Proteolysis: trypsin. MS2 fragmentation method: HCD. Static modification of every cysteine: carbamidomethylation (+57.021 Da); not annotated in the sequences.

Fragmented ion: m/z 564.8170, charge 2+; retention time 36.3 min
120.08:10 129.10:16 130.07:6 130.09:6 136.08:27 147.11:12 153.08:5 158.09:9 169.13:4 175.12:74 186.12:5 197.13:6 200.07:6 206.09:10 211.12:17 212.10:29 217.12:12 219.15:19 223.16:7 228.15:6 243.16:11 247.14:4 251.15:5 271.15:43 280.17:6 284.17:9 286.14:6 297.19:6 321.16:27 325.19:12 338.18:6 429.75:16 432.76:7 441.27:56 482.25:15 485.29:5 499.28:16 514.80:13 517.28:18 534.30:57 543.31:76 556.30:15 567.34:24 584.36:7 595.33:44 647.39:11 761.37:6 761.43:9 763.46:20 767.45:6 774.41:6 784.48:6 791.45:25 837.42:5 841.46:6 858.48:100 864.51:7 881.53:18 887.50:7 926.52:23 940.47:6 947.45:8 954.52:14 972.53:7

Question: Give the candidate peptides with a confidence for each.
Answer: [Carbamyl]-ARPNIPVYR
Chance of being right: 99%
Not ruled out: -

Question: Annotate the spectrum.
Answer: imm Y = 136.08, y1-NH3 = 158.09, PV-CO internal = 169.13, y1 = 175.12, PV internal = 197.13, PN internal = 212.10, a2 = 243.16, b2 = 271.15, y2-NH3 = 321.16, PNI internal = 325.19, y2 = 338.18, y7^2 = 429.75, b4 = 482.25, y8-NH3^2 = 499.28, y4-NH3 = 517.28, y4 = 534.30, precursor-NH3^2 = 556.30, a5 = 567.34, b5 = 595.33, y5 = 647.39, y6 = 761.43, a7 = 763.46, b7 = 791.45, y7-NH3 = 841.46, y7 = 858.48, a8 = 926.52, b8 = 954.52

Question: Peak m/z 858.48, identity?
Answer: Identity of m/z 858.48: y7 - the last 7 residues (PNIPVYR), charge 1+.

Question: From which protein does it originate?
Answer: N-acetylgalactosamine-6-sulfatase (GALNS, P34059), residues 174 to 182.

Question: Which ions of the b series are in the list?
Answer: b2, b4, b5, b7 and b8.